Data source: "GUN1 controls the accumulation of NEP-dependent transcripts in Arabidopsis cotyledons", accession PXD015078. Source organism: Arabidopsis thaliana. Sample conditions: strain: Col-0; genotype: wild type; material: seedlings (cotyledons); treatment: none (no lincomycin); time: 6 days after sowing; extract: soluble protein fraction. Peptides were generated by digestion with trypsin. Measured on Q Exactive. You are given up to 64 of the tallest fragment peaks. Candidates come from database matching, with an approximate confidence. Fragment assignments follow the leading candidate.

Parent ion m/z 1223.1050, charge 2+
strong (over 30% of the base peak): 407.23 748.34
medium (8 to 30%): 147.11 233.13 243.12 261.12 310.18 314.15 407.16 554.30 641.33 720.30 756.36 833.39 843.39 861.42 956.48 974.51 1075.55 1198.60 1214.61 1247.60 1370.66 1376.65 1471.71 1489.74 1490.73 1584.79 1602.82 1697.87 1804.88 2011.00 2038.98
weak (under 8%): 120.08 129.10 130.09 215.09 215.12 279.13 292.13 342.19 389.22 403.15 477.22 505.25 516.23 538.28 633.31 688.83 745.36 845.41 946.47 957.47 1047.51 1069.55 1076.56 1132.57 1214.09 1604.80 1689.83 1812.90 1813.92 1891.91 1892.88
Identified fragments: nothing assigned
Best hit: none found
Observed mass: 2444.195 Da